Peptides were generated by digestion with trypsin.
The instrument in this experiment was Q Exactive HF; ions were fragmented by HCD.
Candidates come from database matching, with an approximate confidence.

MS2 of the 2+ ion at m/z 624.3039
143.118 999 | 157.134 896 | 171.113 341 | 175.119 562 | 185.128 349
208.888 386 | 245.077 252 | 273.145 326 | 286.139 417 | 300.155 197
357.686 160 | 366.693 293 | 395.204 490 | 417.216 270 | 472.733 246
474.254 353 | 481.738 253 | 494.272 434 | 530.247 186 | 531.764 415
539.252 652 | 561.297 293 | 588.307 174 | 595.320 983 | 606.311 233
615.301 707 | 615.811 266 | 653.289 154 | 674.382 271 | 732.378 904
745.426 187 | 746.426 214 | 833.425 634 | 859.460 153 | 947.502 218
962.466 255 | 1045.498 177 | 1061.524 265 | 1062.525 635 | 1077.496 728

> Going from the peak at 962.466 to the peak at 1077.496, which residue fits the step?
They sit 115.030 apart, and that matches aspartate (D) (residue mass 115.027).

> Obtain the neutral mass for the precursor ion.
Applying (m/z − 1.00728) × 2 yields 1246.593 Da.

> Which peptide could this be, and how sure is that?
GIDETHTVGYR (99%)

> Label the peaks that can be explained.
a_2 at 143.12; b_2 at 171.11; y_1 at 175.12; DE internal at 245.08; b_3 at 286.14; y_6-H2O^2 at 357.69; y_6^2 at 366.69; y_3 at 395.20; y_7^2 at 417.22; y_8-H2O^2 at 472.73; y_8^2 at 481.74; y_4 at 494.27; y_9-H2O^2 at 530.25; y_9^2 at 539.25; y_5 at 595.32; precursor-H2O^2 at 615.30; b_6 at 653.29; y_6 at 732.38; y_7 at 833.43; y_8 at 962.47; y_9 at 1077.50
Probable co-eluting peptide: ALDSNAIEKER/2 at m/z 623.32, with b_2 at 185.13; b_3 at 300.16; y_4 at 561.30; y_5 at 674.38; y_7 at 859.46; y_9 at 1061.52